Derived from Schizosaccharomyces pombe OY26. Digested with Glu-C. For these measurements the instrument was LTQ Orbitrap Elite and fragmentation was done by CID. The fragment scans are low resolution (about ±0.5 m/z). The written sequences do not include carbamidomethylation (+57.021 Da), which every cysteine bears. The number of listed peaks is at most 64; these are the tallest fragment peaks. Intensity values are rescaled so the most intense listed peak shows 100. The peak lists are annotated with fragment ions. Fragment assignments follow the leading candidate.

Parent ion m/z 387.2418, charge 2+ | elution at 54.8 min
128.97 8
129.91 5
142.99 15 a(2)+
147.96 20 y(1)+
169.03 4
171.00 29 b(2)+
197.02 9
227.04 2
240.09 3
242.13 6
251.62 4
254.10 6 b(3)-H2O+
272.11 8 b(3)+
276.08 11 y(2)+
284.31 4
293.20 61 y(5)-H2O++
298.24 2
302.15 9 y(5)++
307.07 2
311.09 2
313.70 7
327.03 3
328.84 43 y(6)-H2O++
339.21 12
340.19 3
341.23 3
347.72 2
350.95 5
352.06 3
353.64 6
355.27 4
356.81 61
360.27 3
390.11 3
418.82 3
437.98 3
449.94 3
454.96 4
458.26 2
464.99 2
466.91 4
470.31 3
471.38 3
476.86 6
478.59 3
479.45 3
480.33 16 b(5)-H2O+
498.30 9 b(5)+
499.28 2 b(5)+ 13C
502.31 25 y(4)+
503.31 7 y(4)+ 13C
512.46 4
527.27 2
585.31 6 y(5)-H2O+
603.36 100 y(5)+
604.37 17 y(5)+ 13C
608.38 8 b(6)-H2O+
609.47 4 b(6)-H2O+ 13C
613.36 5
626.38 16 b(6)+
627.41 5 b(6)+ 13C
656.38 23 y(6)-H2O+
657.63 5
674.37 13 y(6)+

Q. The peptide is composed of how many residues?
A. It has 7 residues.

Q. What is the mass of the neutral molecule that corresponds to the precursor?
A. M = (m/z − 1.00728) × 2 = 772.469 Da.

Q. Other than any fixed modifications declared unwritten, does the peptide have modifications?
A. No reportable modification.

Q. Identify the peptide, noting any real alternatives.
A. VATLLKE, 98%